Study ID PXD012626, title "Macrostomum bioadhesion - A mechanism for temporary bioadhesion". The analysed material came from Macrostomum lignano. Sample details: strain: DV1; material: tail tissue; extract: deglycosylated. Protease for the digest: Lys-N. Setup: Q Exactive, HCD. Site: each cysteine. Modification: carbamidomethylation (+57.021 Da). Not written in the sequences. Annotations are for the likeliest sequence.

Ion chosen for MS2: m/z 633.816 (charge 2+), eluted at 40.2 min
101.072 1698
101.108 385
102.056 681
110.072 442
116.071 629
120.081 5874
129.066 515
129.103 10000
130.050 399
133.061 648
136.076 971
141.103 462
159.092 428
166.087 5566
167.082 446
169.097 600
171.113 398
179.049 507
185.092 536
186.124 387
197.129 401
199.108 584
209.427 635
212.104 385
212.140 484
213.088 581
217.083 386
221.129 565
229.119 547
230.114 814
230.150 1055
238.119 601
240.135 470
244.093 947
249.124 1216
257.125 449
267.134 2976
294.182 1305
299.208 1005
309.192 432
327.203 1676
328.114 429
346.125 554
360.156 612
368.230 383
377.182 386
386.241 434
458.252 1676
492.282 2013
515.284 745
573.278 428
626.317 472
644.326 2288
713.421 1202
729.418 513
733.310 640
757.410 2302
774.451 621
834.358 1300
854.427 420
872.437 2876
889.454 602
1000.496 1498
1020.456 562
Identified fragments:
y1 +F 166.087
y2 +T 267.134
b2 +KG 186.124
b3 +I 299.208
b4 +S 386.241
b5 +E 515.284
b6 +E 644.326
b7 +L 757.410
b8 +D 872.437
b9 +Q 1000.496
y2-H2O 249.124
y3-H2O 377.182
b2-NH3 169.097
b4-H2O 368.230
b6-H2O 626.317
b8-H2O 854.427
a1 101.108
a7 729.418
GI internal 171.113
QT-H2O internal 212.104
SE internal 217.083
LD internal 229.119
QT internal 230.114
DQ internal 244.093
SEE-H2O internal 328.114
SEE internal 346.125
immonium Q 101.072
immonium E 102.056
immonium F 120.081
Candidate: KGISEELDQTF - 99%
Modifications: none; Molecular formula: C55H87N13O21; Observed mass: 1265.617 Da; Cleavage: one end was not made by the enzyme; Residues the ladder does not order: K1-G2